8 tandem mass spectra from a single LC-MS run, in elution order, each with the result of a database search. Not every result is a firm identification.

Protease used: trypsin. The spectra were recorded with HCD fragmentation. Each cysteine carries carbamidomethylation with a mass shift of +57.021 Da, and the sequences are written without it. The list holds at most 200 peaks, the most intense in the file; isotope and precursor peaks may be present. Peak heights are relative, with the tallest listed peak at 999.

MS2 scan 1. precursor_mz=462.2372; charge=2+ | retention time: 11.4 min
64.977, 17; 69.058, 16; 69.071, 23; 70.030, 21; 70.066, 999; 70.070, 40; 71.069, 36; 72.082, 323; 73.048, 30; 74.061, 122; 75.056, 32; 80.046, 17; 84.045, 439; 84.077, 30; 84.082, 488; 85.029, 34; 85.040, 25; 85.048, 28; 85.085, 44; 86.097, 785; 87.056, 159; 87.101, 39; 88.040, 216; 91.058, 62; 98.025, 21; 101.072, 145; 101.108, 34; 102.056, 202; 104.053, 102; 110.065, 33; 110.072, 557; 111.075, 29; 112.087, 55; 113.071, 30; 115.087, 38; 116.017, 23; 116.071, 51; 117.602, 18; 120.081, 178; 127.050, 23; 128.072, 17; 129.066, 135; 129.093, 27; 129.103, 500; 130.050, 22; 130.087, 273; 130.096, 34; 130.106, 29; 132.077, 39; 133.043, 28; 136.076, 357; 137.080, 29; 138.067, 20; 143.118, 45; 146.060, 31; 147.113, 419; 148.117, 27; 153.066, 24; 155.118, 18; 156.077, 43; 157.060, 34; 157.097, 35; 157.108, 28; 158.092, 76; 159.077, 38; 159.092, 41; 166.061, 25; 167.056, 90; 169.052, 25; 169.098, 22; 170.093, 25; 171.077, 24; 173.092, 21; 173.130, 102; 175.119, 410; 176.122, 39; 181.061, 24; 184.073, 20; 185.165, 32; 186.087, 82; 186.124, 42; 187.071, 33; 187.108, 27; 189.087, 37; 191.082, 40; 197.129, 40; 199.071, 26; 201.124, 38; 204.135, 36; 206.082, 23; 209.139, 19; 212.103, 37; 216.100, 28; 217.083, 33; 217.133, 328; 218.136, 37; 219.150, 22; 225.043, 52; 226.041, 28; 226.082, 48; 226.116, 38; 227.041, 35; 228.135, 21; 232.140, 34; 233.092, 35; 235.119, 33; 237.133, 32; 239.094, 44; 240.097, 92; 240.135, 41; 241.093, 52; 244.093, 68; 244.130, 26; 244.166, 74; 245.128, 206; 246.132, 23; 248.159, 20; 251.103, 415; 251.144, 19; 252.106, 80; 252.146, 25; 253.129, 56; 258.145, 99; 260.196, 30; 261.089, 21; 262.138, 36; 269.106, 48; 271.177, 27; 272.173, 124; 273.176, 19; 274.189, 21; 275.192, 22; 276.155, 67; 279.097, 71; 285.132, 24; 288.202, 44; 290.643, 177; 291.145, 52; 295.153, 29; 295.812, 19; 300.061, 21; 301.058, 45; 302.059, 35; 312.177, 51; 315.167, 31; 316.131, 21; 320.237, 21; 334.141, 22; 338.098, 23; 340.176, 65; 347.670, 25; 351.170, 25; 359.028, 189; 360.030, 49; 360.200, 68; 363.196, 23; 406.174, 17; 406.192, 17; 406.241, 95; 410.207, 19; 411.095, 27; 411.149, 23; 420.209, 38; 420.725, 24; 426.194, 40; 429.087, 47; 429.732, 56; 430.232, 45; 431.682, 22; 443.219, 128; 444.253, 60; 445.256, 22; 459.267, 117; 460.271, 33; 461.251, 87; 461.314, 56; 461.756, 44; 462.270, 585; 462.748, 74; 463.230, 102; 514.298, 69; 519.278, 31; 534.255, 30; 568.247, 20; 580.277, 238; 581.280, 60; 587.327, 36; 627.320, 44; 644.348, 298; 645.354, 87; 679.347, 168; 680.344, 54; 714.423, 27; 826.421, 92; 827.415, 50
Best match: PFVHMHR
Match confidence: 0.99
Fragment assignments:
imm P: 70.066
imm P 13C: 71.069
imm V: 72.082
imm M: 104.053
imm H: 110.072
imm H 13C: 111.075
imm R-NH3: 112.087
imm F: 120.081
y1-H2O: 157.108
y1-NH3: 158.092
y1: 175.119
y1 13C: 176.122
a2: 217.133
a2 13C: 218.136
b2: 245.128
b2 13C: 246.132
y4^2: 290.643
y4^2 13C: 291.145
y2-NH3: 295.153
y2: 312.177
y5^2: 340.176
y3-NH3: 426.194
y3: 443.219
y4: 580.277
y4 13C: 581.280
y5: 679.347
y5 13C: 680.344
y6: 826.421

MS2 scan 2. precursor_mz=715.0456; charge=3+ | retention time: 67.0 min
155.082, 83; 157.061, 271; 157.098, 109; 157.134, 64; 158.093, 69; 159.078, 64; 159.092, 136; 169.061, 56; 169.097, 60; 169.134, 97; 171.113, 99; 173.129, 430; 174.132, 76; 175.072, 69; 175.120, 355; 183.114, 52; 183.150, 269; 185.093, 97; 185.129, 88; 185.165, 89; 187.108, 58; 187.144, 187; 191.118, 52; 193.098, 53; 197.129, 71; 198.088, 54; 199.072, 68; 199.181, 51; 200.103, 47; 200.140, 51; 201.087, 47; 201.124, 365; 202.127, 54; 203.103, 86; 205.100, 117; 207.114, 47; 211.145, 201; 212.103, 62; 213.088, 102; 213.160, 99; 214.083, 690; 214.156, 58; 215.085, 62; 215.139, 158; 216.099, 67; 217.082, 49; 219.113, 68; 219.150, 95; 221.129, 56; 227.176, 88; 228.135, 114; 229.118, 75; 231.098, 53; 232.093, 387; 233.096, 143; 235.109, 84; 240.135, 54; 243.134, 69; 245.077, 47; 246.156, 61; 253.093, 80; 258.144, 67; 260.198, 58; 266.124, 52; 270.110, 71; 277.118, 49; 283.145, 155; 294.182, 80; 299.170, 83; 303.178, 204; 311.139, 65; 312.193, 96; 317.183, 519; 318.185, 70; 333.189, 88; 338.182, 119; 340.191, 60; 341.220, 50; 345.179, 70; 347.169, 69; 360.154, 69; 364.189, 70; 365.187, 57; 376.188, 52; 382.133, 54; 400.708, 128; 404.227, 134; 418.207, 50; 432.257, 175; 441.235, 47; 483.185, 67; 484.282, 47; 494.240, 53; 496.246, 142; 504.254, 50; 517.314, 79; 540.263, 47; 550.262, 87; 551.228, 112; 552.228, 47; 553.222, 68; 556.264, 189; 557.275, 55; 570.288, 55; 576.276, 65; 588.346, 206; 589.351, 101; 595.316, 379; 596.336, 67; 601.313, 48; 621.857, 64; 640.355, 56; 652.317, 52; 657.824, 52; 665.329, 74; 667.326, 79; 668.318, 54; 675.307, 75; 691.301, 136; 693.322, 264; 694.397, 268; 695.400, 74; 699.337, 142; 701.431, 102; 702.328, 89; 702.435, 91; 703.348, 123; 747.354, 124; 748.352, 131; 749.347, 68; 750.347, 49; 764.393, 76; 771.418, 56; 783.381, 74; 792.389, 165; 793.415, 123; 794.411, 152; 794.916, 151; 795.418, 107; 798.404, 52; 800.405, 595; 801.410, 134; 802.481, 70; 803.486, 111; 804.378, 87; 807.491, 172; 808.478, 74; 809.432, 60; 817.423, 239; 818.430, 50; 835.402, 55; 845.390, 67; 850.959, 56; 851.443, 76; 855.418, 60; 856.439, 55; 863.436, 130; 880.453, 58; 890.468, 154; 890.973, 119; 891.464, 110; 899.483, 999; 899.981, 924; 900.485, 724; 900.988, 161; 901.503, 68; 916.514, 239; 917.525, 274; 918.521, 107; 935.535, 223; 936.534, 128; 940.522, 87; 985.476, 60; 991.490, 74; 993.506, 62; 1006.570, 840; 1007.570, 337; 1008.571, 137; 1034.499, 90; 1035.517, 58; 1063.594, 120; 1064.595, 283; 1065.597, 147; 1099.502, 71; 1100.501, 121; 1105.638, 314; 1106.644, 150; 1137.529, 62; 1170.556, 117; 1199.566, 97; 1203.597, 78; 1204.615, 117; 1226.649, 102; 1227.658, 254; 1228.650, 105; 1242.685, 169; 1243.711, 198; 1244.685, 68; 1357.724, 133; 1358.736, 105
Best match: SSGIPLTEDHVAQLVYSVAR with an M+1 precursor
Match confidence: 0.99
Fragment assignments:
b2-H2O: 157.061
y1-NH3: 158.093
b2: 175.072
y1: 175.120
b3-H2O: 214.083
b3-H2O 13C: 215.085
b3: 232.093
b3 13C: 233.096
SGI-H2O internal: 240.135
y2: 246.156
SGI internal: 258.144
PLT-H2O internal: 294.182
VAQ internal: 299.170
PLT internal: 312.193
a4: 317.183
a4 13C: 318.185
QLV internal: 341.220
b4: 345.179
y4: 432.257
PLTE internal: 441.235
TEDH internal: 483.185
PLTED internal: 556.264
y5: 595.316
y11^2: 621.857
PLTEDH internal: 693.322
y14^2: 794.411
y14^2 13C: 794.916
y14^2 13C2: 795.418
y15^2: 850.959
y16-H2O^2: 890.468
y16-H2O^2 13C: 890.973
y16^2: 899.483
y16^2 13C: 899.981
y16^2 13C2: 900.485
y16^2 13C3: 900.988
y8-H2O: 917.525
y8-H2O 13C: 918.521
y8: 935.535
y8 13C: 936.534
y9: 1006.570
y9 13C: 1007.570
y9 13C2: 1008.571
y10: 1105.638
y10 13C: 1106.644
y12: 1357.724
y12 13C: 1358.736

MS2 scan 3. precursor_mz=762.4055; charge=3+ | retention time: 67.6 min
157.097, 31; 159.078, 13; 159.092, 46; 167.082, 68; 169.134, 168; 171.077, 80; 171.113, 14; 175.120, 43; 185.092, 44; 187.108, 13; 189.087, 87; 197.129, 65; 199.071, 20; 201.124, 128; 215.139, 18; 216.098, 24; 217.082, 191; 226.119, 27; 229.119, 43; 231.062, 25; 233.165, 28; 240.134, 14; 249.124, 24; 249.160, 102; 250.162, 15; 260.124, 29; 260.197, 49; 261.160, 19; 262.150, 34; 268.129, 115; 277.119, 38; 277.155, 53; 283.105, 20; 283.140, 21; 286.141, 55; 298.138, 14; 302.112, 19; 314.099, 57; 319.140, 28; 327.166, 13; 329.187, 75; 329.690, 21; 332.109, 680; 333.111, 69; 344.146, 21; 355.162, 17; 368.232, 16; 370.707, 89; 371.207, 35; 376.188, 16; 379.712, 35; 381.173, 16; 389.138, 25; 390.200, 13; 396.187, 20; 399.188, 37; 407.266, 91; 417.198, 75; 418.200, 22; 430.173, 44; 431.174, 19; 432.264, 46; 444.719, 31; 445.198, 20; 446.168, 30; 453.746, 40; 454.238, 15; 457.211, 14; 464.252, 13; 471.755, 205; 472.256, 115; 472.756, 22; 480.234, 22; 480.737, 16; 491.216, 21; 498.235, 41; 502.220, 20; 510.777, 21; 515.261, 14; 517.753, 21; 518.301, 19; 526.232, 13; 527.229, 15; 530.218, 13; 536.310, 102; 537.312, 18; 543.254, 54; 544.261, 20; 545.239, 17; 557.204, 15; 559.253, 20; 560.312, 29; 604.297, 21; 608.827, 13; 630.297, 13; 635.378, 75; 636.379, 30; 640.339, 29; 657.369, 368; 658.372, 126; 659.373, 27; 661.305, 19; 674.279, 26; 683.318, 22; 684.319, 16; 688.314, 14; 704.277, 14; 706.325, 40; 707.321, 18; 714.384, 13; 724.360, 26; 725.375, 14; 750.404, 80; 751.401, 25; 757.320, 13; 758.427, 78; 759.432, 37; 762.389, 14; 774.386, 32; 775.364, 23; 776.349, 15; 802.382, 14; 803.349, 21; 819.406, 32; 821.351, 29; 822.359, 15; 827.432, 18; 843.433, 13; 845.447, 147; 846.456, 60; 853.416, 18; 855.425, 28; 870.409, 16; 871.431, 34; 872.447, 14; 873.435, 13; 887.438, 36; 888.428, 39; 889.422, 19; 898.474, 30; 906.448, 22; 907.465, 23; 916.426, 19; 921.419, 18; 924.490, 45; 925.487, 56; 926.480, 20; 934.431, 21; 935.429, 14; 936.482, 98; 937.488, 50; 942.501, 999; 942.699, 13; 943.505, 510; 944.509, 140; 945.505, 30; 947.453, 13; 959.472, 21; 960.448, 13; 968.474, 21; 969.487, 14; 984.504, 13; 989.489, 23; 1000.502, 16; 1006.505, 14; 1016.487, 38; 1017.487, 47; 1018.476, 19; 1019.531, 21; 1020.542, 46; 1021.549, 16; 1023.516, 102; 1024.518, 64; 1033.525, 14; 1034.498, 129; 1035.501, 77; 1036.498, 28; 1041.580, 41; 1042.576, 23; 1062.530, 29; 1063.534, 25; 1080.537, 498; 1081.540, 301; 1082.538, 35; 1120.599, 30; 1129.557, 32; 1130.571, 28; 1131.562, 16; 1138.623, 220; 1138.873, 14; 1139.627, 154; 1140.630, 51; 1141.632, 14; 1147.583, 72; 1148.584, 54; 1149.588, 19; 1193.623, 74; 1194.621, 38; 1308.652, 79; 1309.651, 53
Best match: YLFN(-17.03)GQLSAGLPVPSTPQGISR
Match confidence: 0.50
Alternatives: YLFNGQ(-17.03)LSAGLPVPSTPQGISR, 0.20
The doubt is over which residue is modified.
Fragment assignments, taking the likeliest candidate:
PS-CO internal: 157.097
SA internal: 159.078
PS-H2O internal: 167.082
PV-CO internal: 169.134
ST-H2O internal: 171.077
GL internal: 171.113
y1: 175.120
PS internal: 185.092
ST internal: 189.087
PV internal: 197.129
LS internal: 201.124
SAG internal: 216.098
PQ internal: 226.119
LF-CO internal: 233.165
a2: 249.160
a2 13C: 250.162
LF internal: 261.160
y2: 262.150
PST-H2O internal: 268.129
b2: 277.155
N(-17.03)GQ internal: 283.105
PQG internal: 283.140
PST internal: 286.141
FN(-17.03)G internal: 302.112
TPQ internal: 327.166
y6^2: 329.187
y6^2 13C: 329.690
y7-H2O^2: 370.707
y7-H2O^2 13C: 371.207
y7^2: 379.712
N(-17.03)GQL internal: 396.187
LPVP internal: 407.266
FN(-17.03)GQ internal: 430.173
FN(-17.03)GQ internal 13C: 431.174
y4: 432.264
y9^2: 471.755
y9^2 13C: 472.256
y9^2 13C2: 472.756
y5: 560.312
y6-NH3: 640.339
y6: 657.369
y6 13C: 658.372
y6 13C2: 659.373
b6-H2O: 688.314
b6: 706.325
y7: 758.427
y7 13C: 759.432
b7-NH3: 802.382
b7: 819.406
y8-H2O: 827.432
y8: 845.447
y8 13C: 846.456
b8-H2O: 888.428
b8: 906.448
y9-H2O: 924.490
y9-NH3: 925.487
y9: 942.501
y9 13C: 943.505
y9 13C2: 944.509
y9 13C3: 945.505
b9-H2O: 959.472
b9-NH3: 960.448
a10: 1006.505
b10-H2O: 1016.487
b10-NH3: 1017.487
b10: 1034.498
b10 13C: 1035.501
b10 13C2: 1036.498
y10: 1041.580
y10 13C: 1042.576
y11-H2O: 1120.599
b11-H2O: 1129.557
y11: 1138.623
y11 13C: 1139.627
y11 13C2: 1140.630
y11 13C3: 1141.632
b11: 1147.583
b11 13C: 1148.584
b11 13C2: 1149.588

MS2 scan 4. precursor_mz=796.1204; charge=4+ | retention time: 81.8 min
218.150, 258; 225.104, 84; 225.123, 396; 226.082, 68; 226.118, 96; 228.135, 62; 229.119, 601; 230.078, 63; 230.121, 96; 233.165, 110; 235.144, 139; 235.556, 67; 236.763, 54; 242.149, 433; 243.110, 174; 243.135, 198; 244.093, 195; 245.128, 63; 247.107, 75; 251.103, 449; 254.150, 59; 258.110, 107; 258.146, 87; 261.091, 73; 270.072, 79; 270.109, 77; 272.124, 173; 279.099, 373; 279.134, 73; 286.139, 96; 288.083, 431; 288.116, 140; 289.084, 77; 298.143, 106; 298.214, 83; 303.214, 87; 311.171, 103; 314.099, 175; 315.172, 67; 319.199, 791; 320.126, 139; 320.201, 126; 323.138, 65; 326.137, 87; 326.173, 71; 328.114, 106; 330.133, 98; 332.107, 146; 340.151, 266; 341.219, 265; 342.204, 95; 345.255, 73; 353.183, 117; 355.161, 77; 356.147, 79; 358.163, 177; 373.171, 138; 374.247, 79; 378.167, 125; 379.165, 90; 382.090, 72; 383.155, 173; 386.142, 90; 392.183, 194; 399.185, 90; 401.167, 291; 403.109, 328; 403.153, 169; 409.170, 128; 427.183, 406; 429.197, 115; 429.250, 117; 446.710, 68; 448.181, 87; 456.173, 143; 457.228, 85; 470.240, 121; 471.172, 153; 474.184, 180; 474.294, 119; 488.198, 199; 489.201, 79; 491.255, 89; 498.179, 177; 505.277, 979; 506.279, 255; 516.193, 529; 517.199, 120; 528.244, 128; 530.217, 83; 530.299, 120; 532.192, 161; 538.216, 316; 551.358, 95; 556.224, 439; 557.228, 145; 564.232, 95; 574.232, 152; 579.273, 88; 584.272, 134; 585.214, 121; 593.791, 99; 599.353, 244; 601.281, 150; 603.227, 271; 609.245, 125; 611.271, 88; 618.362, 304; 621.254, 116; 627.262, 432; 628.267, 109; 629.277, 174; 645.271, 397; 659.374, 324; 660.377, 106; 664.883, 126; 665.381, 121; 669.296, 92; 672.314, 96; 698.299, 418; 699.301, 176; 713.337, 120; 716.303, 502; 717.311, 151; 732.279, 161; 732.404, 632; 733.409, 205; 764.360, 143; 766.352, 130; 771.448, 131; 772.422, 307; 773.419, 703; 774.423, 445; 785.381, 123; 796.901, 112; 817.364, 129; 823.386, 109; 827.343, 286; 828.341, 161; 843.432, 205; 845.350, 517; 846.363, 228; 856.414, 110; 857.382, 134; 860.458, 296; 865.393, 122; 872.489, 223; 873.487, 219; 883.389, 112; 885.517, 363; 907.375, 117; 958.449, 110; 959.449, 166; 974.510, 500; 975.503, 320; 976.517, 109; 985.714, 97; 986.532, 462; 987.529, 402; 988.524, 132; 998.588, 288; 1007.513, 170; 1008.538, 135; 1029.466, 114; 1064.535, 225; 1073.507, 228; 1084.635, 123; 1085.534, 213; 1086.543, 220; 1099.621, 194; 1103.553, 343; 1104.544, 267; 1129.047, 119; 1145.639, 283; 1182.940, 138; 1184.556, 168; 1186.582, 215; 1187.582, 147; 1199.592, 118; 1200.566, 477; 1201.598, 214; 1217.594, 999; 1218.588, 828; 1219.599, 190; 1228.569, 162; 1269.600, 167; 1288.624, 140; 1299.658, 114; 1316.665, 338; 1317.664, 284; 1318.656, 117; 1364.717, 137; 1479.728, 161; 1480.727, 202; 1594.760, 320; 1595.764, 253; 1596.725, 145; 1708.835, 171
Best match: EIDSEAAELDGDDLIDYVNENQNLWTAK with an M+1 precursor
Match confidence: 0.99
Fragment assignments:
y2: 218.150
b2-H2O: 225.123
NE-H2O internal: 226.082
NL internal: 228.135
ID internal: 229.119
ID internal 13C: 230.121
NQ internal: 243.110
b2: 243.135
NE internal: 244.093
DY-CO internal: 251.103
EAA internal: 272.124
DY internal: 279.099
LDG internal: 286.139
DGD internal: 288.083
DGD internal 13C: 289.084
DSE-H2O internal: 314.099
y3: 319.199
y3 13C: 320.201
DSE internal: 332.107
b3-H2O: 340.151
DLI internal: 342.204
b3: 358.163
DYV internal: 378.167
IDY internal: 392.183
EAAE internal: 401.167
DGDD internal: 403.109
b4-H2O: 427.183
AELD internal: 429.197
DDLI internal: 457.228
NQNL internal: 470.240
y4: 505.277
y4 13C: 506.279
b5-H2O: 556.224
b5-H2O 13C: 557.228
b5: 574.232
y5: 618.362
b6-H2O: 627.262
b6-H2O 13C: 628.267
b6: 645.271
b7-H2O: 698.299
b7-H2O 13C: 699.301
b7: 716.303
b7 13C: 717.311
y6: 732.404
y6 13C: 733.409
a8: 817.364
b8-H2O: 827.343
b8-H2O 13C: 828.341
y7-NH3: 843.432
b8: 845.350
y7: 860.458
b9: 958.449
b9 13C: 959.449
y8: 974.510
y9-H2O: 1085.534
y9-NH3: 1086.543
y9: 1103.553
y10-H2O: 1199.592
y10-NH3: 1200.566
y10: 1217.594
y10 13C: 1218.588
y10 13C2: 1219.599
y11-NH3: 1299.658
y11: 1316.665
y11 13C: 1317.664
y11 13C2: 1318.656
y12: 1479.728
y12 13C: 1480.727
y13: 1594.760
y13 13C: 1595.764

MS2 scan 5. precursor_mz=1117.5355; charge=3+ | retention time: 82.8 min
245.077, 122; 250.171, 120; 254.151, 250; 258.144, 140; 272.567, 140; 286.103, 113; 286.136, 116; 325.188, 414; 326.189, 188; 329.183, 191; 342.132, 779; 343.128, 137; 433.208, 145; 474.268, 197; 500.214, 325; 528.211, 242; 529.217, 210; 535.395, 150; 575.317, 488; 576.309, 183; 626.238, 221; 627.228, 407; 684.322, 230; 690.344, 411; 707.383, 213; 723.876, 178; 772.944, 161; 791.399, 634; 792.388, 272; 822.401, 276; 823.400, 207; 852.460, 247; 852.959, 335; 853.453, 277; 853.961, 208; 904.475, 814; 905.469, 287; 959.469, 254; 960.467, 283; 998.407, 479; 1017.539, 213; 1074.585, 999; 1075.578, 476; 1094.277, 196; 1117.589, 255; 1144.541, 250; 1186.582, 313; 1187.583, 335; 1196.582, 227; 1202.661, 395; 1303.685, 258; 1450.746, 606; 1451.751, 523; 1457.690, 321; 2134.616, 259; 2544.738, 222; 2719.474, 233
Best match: QVGDEDLEEMIESGNPGVFTQGIITDTQQAK with an M+1 precursor
Match confidence: 0.85
Fragment assignments:
DE internal: 245.077
PGV internal: 254.151
y3-NH3: 329.183
y4: 474.268
y5: 575.317
b6-H2O: 626.238
b6-NH3: 627.228
y6: 690.344
y7: 791.399
y16^2: 852.460
y16^2 13C: 852.959
y16^2 13C2: 853.453
y16^2 13C3: 853.961
y8: 904.475
b9-NH3: 998.407
y9: 1017.539
y10: 1074.585
y11: 1202.661
y12: 1303.685
y13: 1450.746
y13 13C: 1451.751

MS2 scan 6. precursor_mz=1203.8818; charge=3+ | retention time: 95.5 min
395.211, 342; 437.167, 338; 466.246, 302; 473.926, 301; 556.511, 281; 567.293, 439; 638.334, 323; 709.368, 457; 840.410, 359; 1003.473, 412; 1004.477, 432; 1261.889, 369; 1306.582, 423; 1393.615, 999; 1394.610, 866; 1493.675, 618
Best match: DGYTDFDDAGQVLTYNLQVVSSTDYMAATAGYR with an M+2 precursor
Match confidence: 0.80
Alternatives: DGYTDFDDAGQVLTYN(+0.98)LQVVSSTDYMAATAGYR with an M+1 precursor, 0.05
The extra dalton could be deamidation or an isotope peak.
Fragment assignments, taking the likeliest candidate:
b4: 437.167
y4: 466.246
y5: 567.293
y6: 638.334
y7: 709.368
y8: 840.410
y9: 1003.473
y9 13C: 1004.477
y12: 1306.582
y13: 1393.615
y13 13C: 1394.610

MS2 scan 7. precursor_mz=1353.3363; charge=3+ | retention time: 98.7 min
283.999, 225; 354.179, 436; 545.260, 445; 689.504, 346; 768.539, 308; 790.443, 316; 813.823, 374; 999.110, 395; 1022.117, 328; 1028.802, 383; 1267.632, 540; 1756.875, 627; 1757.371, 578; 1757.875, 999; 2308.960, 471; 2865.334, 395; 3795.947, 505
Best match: STENLPQQILDFLQESNEFNSIQLAQQWNLDHQK with an M+2 precursor
Match confidence: 0.45
Fragment assignments:
PQQ internal: 354.179
b5: 545.260
y10: 1267.632
b15: 1756.875
b15 13C: 1757.875

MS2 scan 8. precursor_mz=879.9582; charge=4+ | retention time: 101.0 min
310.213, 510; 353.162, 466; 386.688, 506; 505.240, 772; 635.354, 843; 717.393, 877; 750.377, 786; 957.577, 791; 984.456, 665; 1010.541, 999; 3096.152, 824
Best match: NATAFLVANSVNTSDYPLVAGQASIFLDGAFVNK with an M+2 precursor
Match confidence: 0.55
Fragment assignments:
PLV internal: 310.213
b5: 505.240
y6: 635.354
b7: 717.393
y7: 750.377
y9: 1010.541